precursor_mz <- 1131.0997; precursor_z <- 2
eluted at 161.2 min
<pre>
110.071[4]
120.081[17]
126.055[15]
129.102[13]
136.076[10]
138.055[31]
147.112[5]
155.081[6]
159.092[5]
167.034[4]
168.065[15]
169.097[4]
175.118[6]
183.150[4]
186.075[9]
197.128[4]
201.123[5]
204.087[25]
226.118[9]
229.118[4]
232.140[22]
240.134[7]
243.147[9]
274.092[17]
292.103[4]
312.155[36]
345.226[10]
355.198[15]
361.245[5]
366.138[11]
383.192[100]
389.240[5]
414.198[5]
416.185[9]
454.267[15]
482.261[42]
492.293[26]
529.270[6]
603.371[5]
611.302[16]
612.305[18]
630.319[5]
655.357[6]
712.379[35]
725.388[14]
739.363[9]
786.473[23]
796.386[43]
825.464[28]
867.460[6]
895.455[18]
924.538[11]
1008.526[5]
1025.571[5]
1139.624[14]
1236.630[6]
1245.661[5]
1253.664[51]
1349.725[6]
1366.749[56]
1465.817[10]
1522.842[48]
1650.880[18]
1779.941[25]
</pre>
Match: (+26)-LGDAVEQGVINNTVLGYFIGR - 0.90
Mass error: -0.1 ppm
Bond coverage: 19 of 20
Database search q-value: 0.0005
Protein: Glycine--tRNA ligase (GARS1, P41250)
Protein positions: 392-412
Matched peaks:
  383.192 b4+
  1366.749 y12+
  1253.664 y11+
  1522.842 y14+
  796.386 b8+
  482.261 b5+
  312.155 b3+
  712.379 y6+
  825.464 y7+
  492.293 y4+
  1779.941 y16+
  232.140 y2+
  895.455 b9+
  120.081 Imm-F
  611.302 b6+
  454.267 a5+
  355.198 a4+
  1139.624 y10+
  924.538 y8+
  345.226 y3+
  1465.817 y13+
  136.076 Imm-Y
  739.363 b7+
  1236.630 b12+
  1349.725 y12-NH3+
  175.118 y1+
  867.460 a9+
  655.357 y5+
  1025.571 y9+
  414.198 int VEQG
  201.123 int TV
  229.118 int VE
  197.128 b2+

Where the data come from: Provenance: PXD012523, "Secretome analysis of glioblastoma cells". Species of origin: Homo sapiens. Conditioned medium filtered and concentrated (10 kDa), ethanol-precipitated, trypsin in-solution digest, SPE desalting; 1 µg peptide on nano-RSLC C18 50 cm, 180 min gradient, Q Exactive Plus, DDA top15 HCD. The sample: strain: LN308 glioblastoma cell line; material: conditioned medium (secretome); medium: serum-free DMEM; extract: ethanol-precipitated proteins, tryptic digest. The peptides result from digestion with trypsin.